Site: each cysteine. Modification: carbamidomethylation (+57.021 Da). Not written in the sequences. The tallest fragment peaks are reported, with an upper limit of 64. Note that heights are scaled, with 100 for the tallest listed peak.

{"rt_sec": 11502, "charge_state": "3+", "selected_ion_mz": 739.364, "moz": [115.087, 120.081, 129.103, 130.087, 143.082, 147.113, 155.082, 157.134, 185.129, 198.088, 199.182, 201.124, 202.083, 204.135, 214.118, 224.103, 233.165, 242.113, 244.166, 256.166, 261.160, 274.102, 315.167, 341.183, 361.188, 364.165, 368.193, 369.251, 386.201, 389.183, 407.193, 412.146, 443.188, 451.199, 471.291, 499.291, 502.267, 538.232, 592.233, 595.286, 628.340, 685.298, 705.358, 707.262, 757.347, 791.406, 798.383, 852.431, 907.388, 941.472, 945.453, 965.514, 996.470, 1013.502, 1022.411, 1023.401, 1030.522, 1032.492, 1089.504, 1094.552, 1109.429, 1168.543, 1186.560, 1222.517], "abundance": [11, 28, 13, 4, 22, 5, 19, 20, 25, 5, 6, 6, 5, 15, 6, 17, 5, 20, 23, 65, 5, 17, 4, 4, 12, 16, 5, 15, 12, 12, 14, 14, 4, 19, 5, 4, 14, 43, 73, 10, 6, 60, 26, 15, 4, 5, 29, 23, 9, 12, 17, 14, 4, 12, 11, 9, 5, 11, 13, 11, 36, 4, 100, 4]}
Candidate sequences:
#1 IANSLTGSNTAPGSFLFSSCGK (secure)
PTMs: only the fixed ones | Theoretical neutral mass: 2215.0579 Da | Matched intensity: 55% | Backbone bonds with an ion: 14 of 21 | Protein: Histone-lysine N-methyltransferase, H3 lysine-36 specific (NSD1, Q96L73) | Neutral mass: 2215.070 Da
Fragment annotation: 120.081 -> F immonium, 129.103 -> y(1)-H2O, 130.087 -> y(1)-NH3, 147.113 -> y(1), 155.082 -> int. PG, 157.134 -> a(2), 185.129 -> b(2), 201.124 -> int. SL, 202.083 -> int. NS, 204.135 -> y(2), 224.103 -> int. PGS-H2O, 233.165 -> int. FL-CO, 242.113 -> int. PGS, 261.160 -> int. FL, 315.167 -> int. NSL, 364.165 -> y(3), 368.193 -> b(4)-H2O, 386.201 -> b(4), 389.183 -> int. PGSF, 451.199 -> y(4), 471.291 -> a(5), 499.291 -> b(5), 502.267 -> int. PGSFL, 538.232 -> y(5), 685.298 -> y(6), 798.383 -> y(7), 941.472 -> b(10)-H2O, 945.453 -> y(8), 1013.502 -> b(11)-NH3, 1030.522 -> b(11), 1032.492 -> y(9), 1089.504 -> y(10), 1168.543 -> y(11)-H2O, 1186.560 -> y(11)

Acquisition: The biological source of the sample is Homo sapiens. The sample: strain: HEK293T; material: cells; method: Q Exactive, data-dependent MS/MS. Protein cleavage by trypsin. Fragmentation | HCD.